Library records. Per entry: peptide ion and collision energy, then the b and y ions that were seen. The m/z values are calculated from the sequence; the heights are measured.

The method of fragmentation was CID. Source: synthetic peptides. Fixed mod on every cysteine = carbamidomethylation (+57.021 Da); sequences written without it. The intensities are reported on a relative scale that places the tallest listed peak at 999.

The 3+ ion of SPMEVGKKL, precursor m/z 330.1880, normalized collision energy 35
- 185.0921[86] = b2
- 272.6945[193] = y5++
- 337.2158[11] = y6++
- 402.7360[870] = y7++
- 429.2311[21] = b8++
- 445.3133[97] = y4
- 451.2624[999] = y8++
- 544.2435[32] = b5
- 673.4243[11] = y6

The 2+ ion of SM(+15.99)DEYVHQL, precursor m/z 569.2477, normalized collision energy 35
- 235.0747[270] = b2
- 248.6475[20] = y4++
- 260.1605[70] = y2
- 350.1017[150] = b3
- 397.2194[889] = y3
- 439.6711[20] = b7++
- 452.2140[10] = y7++
- 479.1442[300] = b4
- 496.2878[380] = y4
- 503.7004[340] = b8++
- 525.7317[80] = y8++
- 642.2076[150] = b5
- 659.3511[509] = y5
- 741.2760[300] = b6
- 788.3937[190] = y6
- 878.3349[120] = b7
- 903.4207[999] = y7
- 1006.3935[20] = b8

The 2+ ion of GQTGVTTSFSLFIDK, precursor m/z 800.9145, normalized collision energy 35
- 262.1397[50] = y2
- 287.1350[20] = b3
- 375.2238[90] = y3
- 443.2249[120] = b5
- 522.2922[230] = y4
- 544.2725[50] = b6
- 635.3763[80] = y5
- 645.3203[50] = b7
- 708.3745[250] = y13++
- 722.4083[170] = y6
- 732.3522[60] = b8
- 772.4037[80] = y14++
- 869.4767[220] = y7
- 879.4207[40] = b9
- 956.5088[310] = y8
- 966.4527[20] = b10
- 1057.5564[320] = y9
- 1079.5367[90] = b11
- 1158.6041[999] = y10
- 1226.6052[80] = b12
- 1257.6725[80] = y11
- 1314.6940[220] = y12
- 1339.6892[80] = b13
- 1415.7417[140] = y13
- 1454.7162[50] = b14

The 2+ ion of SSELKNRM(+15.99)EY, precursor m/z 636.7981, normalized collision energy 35
- 304.1139[333] = b3
- 408.2221[67] = b7++
- 417.1980[200] = b4
- 428.7027[133] = y6++
- 481.7398[133] = b8++
- 485.2448[733] = y7++
- 546.2611[932] = b9++
- 549.7661[333] = y8++
- 593.2820[133] = y9++
- 614.2603[333] = y4
- 659.3359[67] = b6
- 728.3032[999] = y5
- 815.4370[133] = b7
- 856.3982[599] = y6
- 969.4822[200] = y7

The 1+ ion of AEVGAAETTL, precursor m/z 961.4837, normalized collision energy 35
- 357.1768[25] = b4
- 428.2140[111] = b5
- 463.2399[25] = y4
- 499.2511[173] = b6
- 534.2770[74] = y5
- 605.3141[37] = y6
- 628.2937[518] = b7
- 662.3356[160] = y7
- 729.3414[740] = b8
- 761.4039[358] = y8
- 830.3890[999] = b9

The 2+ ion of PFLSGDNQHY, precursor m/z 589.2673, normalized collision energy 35
- 182.0812[40] = y1
- 245.1284[699] = b2
- 319.1401[80] = y2
- 358.2125[300] = b3
- 410.6646[110] = y7++
- 445.2445[120] = b4
- 447.1987[30] = y3
- 467.2067[240] = y8++
- 498.7303[669] = b9++
- 502.2660[40] = b5
- 540.7409[50] = y9++
- 561.2416[220] = y4
- 617.2930[140] = b6
- 676.2686[60] = y5
- 731.3359[10] = b7
- 733.2900[320] = y6
- 820.3220[999] = y7
- 859.3945[70] = b8
- 933.4061[779] = y8
- 996.4534[50] = b9
- 1080.4745[110] = y9

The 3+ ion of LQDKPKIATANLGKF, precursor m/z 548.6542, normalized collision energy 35
- 166.0863[110] = y1
- 242.1499[140] = b2
- 243.1396[30] = b4++
- 294.1812[60] = y2
- 325.1870[20] = y6++
- 351.2027[80] = y3
- 355.7134[40] = b6++
- 357.1768[70] = b3
- 375.7109[30] = y7++
- 411.2294[30] = y8++
- 412.2554[100] = b7++
- 447.7740[90] = b8++
- 464.2867[60] = y4
- 467.7715[80] = y9++
- 485.2718[220] = b4
- 498.2979[60] = b9++
- 531.8190[370] = y10++
- 533.8164[140] = b10++
- 578.3297[130] = y5
- 580.3453[190] = y11++
- 582.3246[120] = b5
- 590.8379[80] = b11++
- 644.3928[240] = y12++
- 647.3799[160] = b12++
- 649.3668[220] = y6
- 675.8906[270] = b13++
- 701.9062[999] = y13++
- 710.4196[310] = b6
- 739.9381[749] = b14++
- 750.4145[250] = y7
- 765.9355[190] = y14++
- 821.4516[150] = y8
- 823.5036[40] = b7
- 894.5407[30] = b8
- 934.5356[50] = y9
- 995.5884[20] = b9
- 1159.6833[20] = y11

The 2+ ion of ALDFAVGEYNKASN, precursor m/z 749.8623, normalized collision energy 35
- 220.0928[30] = y2
- 291.1299[30] = y3
- 300.1554[50] = b3
- 419.2249[90] = y4
- 447.2238[40] = b4
- 491.2354[20] = y9++
- 518.2609[210] = b5
- 526.7540[10] = y10++
- 533.2678[100] = y5
- 600.2882[70] = y11++
- 604.8010[140] = b11++
- 617.3293[579] = b6
- 640.3195[509] = b12++
- 657.8017[30] = y12++
- 674.3508[300] = b7
- 683.8355[999] = b13++
- 696.3311[240] = y6
- 714.3437[70] = y13++
- 803.3934[180] = b8
- 825.3737[120] = y7
- 882.3952[809] = y8
- 966.4567[120] = b9
- 981.4636[270] = y9
- 1052.5007[100] = y10
- 1080.4996[90] = b10
- 1199.5691[40] = y11
- 1208.5946[180] = b11
- 1279.6317[440] = b12
- 1314.5961[20] = y12
- 1366.6637[140] = b13

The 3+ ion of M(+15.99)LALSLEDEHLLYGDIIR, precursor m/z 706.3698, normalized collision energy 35
- 261.1267[160] = b2
- 332.1638[180] = b3
- 401.2871[40] = y3
- 445.2479[60] = b4
- 516.3140[20] = y4
- 532.2800[30] = b5
- 550.3166[30] = y9++
- 573.3355[90] = y5
- 578.2712[40] = b10++
- 614.8379[90] = y10++
- 634.8132[90] = b11++
- 645.3640[20] = b6
- 672.3513[60] = y11++
- 691.3552[70] = b12++
- 736.3988[190] = y6
- 772.8869[20] = b13++
- 774.4066[20] = b7
- 793.4147[180] = y13++
- 836.9307[679] = y14++
- 849.4828[80] = y7
- 858.9111[20] = b15++
- 889.4335[20] = b8
- 893.4727[839] = y15++
- 915.4531[10] = b16++
- 928.9913[999] = y16++
- 962.5670[30] = y8
- 985.5333[70] = y17++
- 1099.6259[10] = y9